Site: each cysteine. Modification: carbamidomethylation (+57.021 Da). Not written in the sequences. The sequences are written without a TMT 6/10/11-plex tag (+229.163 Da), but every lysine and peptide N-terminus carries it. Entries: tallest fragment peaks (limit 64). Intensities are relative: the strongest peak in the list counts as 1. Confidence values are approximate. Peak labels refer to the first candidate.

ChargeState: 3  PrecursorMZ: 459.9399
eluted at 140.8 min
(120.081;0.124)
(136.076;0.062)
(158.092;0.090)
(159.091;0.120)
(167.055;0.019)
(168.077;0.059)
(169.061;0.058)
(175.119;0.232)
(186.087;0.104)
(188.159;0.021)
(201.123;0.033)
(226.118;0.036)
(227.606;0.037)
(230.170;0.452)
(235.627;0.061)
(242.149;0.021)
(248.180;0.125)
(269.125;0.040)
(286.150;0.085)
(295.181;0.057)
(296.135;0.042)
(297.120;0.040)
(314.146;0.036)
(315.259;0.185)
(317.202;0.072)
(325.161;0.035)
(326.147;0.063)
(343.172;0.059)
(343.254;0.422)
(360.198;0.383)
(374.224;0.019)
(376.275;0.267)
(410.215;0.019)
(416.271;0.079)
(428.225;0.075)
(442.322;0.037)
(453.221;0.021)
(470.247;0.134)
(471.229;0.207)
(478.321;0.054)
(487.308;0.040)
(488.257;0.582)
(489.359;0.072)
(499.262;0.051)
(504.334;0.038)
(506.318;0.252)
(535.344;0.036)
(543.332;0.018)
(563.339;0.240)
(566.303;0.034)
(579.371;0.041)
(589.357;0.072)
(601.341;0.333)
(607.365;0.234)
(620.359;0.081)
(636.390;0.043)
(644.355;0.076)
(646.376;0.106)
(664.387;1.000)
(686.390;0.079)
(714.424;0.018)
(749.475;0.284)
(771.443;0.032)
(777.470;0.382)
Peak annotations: 136.076: immonium Y, 158.092: y1-NH3, 175.119: y1, 186.087: internal QG, 230.170: intact tag, 242.149: internal IQ, 286.150: y2-NH3, 314.146: internal QGQ, 315.259: a1, 343.172: y3-NH3, 343.254: b1, 360.198: y3, 470.247: y4-H2O, 471.229: y4-NH3, 478.321: a2, 488.257: y4, 506.318: b2, 579.371: a3, 589.357: b3-H2O, 601.341: y5, 607.365: b3, 636.390: a4, 646.376: b4-H2O, 664.387: b4, 714.424: y6, 749.475: a5, 771.443: y7, 777.470: b5
Leading candidate: LYTGLIQGQR (confidence 0.99)
PTMs: only the fixed ones
Formula: C59[13C]4H105N16[15N]O17
Theoretical neutral mass: 1376.7979 Da
Precursor mass error: -0.0 ppm
Matched intensity: 72%
Backbone bonds with an ion: 8 of 9
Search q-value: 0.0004
From protein: Methylmalonic aciduria type A protein, mitochondrial (MMAA, Q8IVH4)
Position in protein: 89-98
Protein's organism: Homo sapiens

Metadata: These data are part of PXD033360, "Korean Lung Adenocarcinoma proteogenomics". The sample is from Homo sapiens. The digestion used trypsin. These are HCD spectra acquired on Q Exactive.